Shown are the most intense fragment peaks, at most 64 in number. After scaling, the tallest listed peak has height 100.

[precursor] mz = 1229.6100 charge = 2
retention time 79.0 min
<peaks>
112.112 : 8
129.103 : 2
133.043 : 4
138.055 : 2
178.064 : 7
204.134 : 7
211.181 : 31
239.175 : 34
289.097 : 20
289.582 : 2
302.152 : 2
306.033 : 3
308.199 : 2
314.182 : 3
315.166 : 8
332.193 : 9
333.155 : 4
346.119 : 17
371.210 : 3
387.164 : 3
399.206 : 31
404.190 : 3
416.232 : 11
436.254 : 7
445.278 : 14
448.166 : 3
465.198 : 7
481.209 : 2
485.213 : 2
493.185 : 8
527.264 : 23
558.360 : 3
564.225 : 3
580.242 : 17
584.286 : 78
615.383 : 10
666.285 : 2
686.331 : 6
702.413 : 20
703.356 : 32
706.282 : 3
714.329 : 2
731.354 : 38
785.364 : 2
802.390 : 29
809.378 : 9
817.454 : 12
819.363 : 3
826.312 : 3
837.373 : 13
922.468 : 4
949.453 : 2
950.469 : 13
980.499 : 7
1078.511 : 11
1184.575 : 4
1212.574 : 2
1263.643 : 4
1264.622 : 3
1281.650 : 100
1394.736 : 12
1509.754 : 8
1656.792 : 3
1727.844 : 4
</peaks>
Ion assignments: 204.13 = y2 +GK, 332.19 = y3 +Q, 445.28 = y4 +L, 558.36 = y5 +L, 615.38 = y6 +G, 702.41 = y7 +S, 980.50 = y9 +YD, 1281.65 = y12 +PGF, 1394.74 = y13 +I, 1509.75 = y14 +D, 1727.84 = y16 +AF, 239.18 = b2 +[Delta:H(2)C(2)]-VL, 399.21 = b3 +C[Carbamidomethyl], 527.26 = b4 +Q, 584.29 = b5 +G, 731.35 = b6 +F, 802.39 = b7 +A, 949.45 = b8 +F, 129.10 = y1-18, 314.18 = y3-18, 315.17 = y3-17, 1263.64 = y12-18, 1264.62 = y12-17, 714.33 = b6-17, 785.36 = b7-17, 211.18 = a2, 371.21 = a3, 703.36 = a6, 289.10 = internal C[Carbamidomethyl]Q, 302.15 = internal PGF, 333.16 = internal QGF, 346.12 = internal C[Carbamidomethyl]QG, 404.19 = internal QGFA, 481.21 = internal FAFD, 493.19 = internal C[Carbamidomethyl]QGF, 580.24 = internal PGFYD, 133.04 = imm C(cam)
First choice: [Delta:H(2)C(2)]-VLC[Carbamidomethyl]QGFAFDIPGFYDSGLLQGK
Posterior probability: 90%
Mods: an acetaldehyde adduct on the N-terminus and carbamidomethylation on C3
Monoisotopic mass: 2457.2039 Da
Error: +0.6 ppm
Share of listed intensity explained: 80%
Backbone bonds with an ion: 16 of 21
Source protein: Ribosyldihydronicotinamide dehydrogenase [quinone] (NQO2, P16083)
Location: 120-141
Protein's organism: Homo sapiens
Residues whose order the peaks leave open: V1-L2, P11-F13, Y14-D15, G21-K22

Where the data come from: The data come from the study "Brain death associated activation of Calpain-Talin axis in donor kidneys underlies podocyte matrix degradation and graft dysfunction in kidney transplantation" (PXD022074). This one is from Homo sapiens. Enzyme used for proteolysis: trypsin. MS instrument: Q Exactive HF.